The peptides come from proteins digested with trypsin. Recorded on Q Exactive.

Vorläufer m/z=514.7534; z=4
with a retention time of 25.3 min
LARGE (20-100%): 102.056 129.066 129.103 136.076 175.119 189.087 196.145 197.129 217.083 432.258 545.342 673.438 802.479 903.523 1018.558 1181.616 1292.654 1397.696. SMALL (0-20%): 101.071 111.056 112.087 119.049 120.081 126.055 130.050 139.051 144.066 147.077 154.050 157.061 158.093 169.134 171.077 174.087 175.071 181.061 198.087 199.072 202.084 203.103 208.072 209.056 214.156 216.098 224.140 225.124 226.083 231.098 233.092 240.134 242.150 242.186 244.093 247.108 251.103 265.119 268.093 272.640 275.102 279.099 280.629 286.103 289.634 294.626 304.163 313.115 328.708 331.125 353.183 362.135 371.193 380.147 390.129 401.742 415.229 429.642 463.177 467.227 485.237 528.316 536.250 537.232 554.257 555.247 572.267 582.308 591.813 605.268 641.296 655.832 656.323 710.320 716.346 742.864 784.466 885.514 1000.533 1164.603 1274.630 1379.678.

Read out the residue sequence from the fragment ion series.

From precursor m/z 514.7534 and charge 4+, the neutral mass comes to 2054.984 Da.

Reading from the C-terminal end, the y series starts at water plus a proton (19.018):
y1 175.119: +156.101 = R
y2 304.163: +129.044 = E
y3 432.258: +128.095 = K
y4 545.342: +113.084 = L/I
y5 673.438: +128.096 = K
y6 802.479: +129.041 = E
y7 903.523: +101.044 = T
y8 1018.558: +115.035 = D
y9 1181.616: +163.058 = Y
y11 1397.696: +216.080 = possibly D + T, or E + S
Last y -> MH+ (whole peptide): 658.30 = a stretch of undetermined residues

The b ladder begins at 1.007 (a proton) and is read from the N-terminus:
b2 242.150: +241.143 = possibly L/I + Q
b3 371.193: +129.043 = E
b4 485.237: +114.044 = N
b5 572.267: +87.030 = S

Across the two ladders, b 572.267 to the complement of y 1397.696: 87.04 = S

From these steps alone: <241.143>ENSS<216.080>YDTEKLKER. L stands for leucine or isoleucine, which have the same mass.

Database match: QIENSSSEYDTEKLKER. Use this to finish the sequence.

Gap 241.143 -> QI (241.143)
Gap 216.080 -> SE (216.075)
Peptide mass: 2054.976 Da (calculated).

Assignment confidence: 99%
Labelled peaks: {"175.119": "y1+", "304.163": "y2+", "432.258": "y3+", "545.342": "y4+", "673.438": "y5+", "802.479": "y6+", "401.742": "y6++", "903.523": "y7+", "1018.558": "y8+", "1181.616": "y9+", "655.832": "y10++", "1397.696": "y11+", "742.864": "y12++", "242.150": "b2+", "371.193": "b3+", "485.237": "b4+", "572.267": "b5+", "158.093": "y1-NH3+", "415.229": "y3-NH3+", "528.316": "y4-NH3+", "328.708": "y5-NH3++", "784.466": "y6-H2O+", "885.514": "y7-H2O+", "1000.533": "y8-H2O+", "1164.603": "y9-NH3+", "582.308": "y9-H2O++", "1292.654": "y10-H2O+", "1379.678": "y11-H2O+", "224.140": "b2-H2O+", "225.124": "b2-NH3+", "353.183": "b3-H2O+", "467.227": "b4-H2O+", "554.257": "b5-H2O+", "555.247": "b5-NH3+", "641.296": "b6-H2O+", "101.071": "a1+", "214.156": "a2+", "147.077": "internal SS-CO", "157.061": "internal SS-H2O", "174.087": "internal NS-CO", "175.071": "internal SS", "189.087": "internal SE-CO", "199.072": "internal SE-H2O", "202.084": "internal NS", "203.103": "internal TE-CO", "216.098": "internal EN-CO", "217.083": "internal SE", "226.083": "internal EN-H2O", "231.098": "internal TE", "242.186": "internal KL", "244.093": "internal EN", "251.103": "internal YD-CO", "279.099": "internal YD", "313.115": "internal ENS-H2O", "331.125": "internal ENS", "362.135": "internal SEY-H2O", "380.147": "internal SEY", "102.056": "imm(E)", "112.087": "imm(R-NH3)", "136.076": "imm(Y)"}